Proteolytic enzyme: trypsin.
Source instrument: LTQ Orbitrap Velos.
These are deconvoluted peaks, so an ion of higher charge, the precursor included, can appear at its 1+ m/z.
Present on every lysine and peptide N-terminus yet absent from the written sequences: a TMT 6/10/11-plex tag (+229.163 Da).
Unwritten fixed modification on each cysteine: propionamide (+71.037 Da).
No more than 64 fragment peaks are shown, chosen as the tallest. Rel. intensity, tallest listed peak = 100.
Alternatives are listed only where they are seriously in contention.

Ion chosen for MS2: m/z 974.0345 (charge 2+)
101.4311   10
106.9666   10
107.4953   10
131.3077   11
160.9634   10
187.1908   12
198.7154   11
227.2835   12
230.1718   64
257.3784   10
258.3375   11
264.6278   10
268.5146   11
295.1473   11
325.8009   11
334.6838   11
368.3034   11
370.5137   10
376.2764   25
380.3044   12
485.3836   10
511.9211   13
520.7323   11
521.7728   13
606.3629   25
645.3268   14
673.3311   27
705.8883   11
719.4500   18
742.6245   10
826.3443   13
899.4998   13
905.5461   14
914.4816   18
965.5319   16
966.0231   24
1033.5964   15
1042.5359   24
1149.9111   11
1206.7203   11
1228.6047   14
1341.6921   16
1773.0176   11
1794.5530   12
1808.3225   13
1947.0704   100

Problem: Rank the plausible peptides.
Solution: EANELQQWITEK (prob. 99%)

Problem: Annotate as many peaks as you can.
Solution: [(230.1718, "whole tag"), (376.2764, "y(1)"), (606.3629, "y(3)"), (673.3311, "b(4)"), (719.4500, "y(4)"), (905.5461, "y(5)"), (914.4816, "b(6)"), (965.5319, "precursor-NH3++"), (1033.5964, "y(6)"), (1042.5359, "b(7)"), (1228.6047, "b(8)"), (1341.6921, "b(9)"), (1947.0704, "precursor")]

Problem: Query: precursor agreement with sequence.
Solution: The calculated m/z equals 974.0330; accordingly, the error equals +1.5 ppm.

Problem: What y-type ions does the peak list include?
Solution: y1, y3, y4, y5 and y6.